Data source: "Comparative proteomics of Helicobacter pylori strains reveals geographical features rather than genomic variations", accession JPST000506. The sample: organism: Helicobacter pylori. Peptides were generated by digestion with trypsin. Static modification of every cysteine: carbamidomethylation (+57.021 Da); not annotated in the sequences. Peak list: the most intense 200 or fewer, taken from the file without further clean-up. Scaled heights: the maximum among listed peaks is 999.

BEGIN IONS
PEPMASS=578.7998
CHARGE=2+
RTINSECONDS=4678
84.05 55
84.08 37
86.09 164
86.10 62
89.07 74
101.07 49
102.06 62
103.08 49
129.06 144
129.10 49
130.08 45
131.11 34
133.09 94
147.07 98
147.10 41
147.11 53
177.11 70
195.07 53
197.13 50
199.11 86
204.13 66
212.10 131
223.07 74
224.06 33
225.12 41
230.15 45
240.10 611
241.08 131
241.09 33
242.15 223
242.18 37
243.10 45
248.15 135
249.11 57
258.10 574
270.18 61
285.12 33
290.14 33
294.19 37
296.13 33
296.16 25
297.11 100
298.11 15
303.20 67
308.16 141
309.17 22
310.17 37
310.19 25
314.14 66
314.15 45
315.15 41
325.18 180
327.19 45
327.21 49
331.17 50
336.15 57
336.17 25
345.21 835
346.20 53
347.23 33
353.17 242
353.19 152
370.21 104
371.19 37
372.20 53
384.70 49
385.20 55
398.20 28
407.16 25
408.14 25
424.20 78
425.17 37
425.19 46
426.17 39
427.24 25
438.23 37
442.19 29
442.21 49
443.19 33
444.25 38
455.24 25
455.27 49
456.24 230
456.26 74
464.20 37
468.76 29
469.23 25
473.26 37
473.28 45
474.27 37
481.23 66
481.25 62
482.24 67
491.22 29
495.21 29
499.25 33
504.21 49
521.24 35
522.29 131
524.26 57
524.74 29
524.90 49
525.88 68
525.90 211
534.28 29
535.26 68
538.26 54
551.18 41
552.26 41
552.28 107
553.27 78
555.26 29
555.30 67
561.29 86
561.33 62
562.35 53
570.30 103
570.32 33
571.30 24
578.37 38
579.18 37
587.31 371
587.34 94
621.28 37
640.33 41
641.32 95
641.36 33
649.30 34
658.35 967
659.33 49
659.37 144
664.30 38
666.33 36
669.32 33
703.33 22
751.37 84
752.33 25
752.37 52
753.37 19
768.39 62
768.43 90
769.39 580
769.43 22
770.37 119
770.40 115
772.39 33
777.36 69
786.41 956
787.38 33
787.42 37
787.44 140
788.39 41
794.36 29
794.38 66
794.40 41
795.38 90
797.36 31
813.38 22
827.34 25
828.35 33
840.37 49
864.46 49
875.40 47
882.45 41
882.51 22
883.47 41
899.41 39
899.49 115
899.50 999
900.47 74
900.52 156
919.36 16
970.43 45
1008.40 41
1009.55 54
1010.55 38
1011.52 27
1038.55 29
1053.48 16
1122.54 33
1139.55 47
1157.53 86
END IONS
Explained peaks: {"147.11": "y1 +K", "248.15": "y2 +T", "345.21": "y3 +P", "473.28": "y4 +Q", "587.31": "y5 +N", "658.35": "y6 +A", "786.41": "y7 +Q", "899.49": "y8 +I", "258.10": "b2 +EQ", "371.19": "b3 +I", "499.25": "b4 +Q", "130.08": "y1-NH3", "230.15": "y2-H2O", "455.27": "y4-H2O", "456.24": "y4-NH3", "640.33": "y6-H2O", "641.32": "y6-NH3", "768.39": "y7-H2O", "769.39": "y7-NH3", "384.70": "y7-H2O^2", "385.20": "y7-NH3^2", "882.45": "y8-NH3", "1009.55": "y9-H2O", "240.10": "b2-H2O", "241.08": "b2-NH3", "481.23": "b4-H2O", "552.28": "b5-H2O", "666.33": "b6-H2O", "794.38": "b7-H2O", "795.38": "b7-NH3", "102.06": "a1", "199.11": "int(PT)", "242.15": "int(QI)", "370.21": "int(QIQ)", "86.09": "imm L/I", "101.07": "imm Q", "787.42": "y7 iso1", "1010.55": "y9-H2O iso1"}
ID: EQIQANQPTK
ID confidence: very high
Modifications: none
Monoisotopic mass: 1155.5884 Da
Precursor mass error: -2.9 ppm
Share of listed intensity explained: 45%
Cleavages seen: 8 of 9
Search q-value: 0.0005
From protein: Translation initiation factor IF-2 (infB, Q9ZM46)
Position in protein: 59-68
Order not fixed by the main ion series: E1-Q2